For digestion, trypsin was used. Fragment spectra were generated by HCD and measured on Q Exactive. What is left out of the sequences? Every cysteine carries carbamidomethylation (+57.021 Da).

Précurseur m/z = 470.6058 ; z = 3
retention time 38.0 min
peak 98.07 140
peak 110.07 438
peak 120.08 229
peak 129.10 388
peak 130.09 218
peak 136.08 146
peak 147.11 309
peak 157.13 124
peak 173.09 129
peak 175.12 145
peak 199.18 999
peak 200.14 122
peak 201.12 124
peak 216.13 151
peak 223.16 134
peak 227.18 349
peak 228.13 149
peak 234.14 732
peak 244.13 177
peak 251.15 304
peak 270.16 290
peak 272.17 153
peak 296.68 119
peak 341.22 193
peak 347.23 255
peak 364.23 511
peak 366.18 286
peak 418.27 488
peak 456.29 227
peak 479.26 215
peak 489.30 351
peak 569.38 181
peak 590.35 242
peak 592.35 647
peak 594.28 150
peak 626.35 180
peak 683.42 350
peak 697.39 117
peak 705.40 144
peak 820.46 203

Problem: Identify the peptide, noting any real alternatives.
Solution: IIHIDIDTAAISK, probability 0.99

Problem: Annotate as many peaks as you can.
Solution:
147.11 → y1+
234.14 → y2+
347.23 → y3+
418.27 → y4+
489.30 → y5+
590.35 → y6+
227.18 → b2+
364.23 → b3+
592.35 → b5+
296.68 → b5++
820.46 → b7+
129.10 → y1-H2O+
130.09 → y1-NH3+
216.13 → y2-H2O+
201.12 → y4-NH3++
199.18 → a2+
173.09 → internal TA
223.16 → internal IH-CO
244.13 → internal TAA
251.15 → internal IH
366.18 → internal HID
479.26 → internal IHID
110.07 → imm. H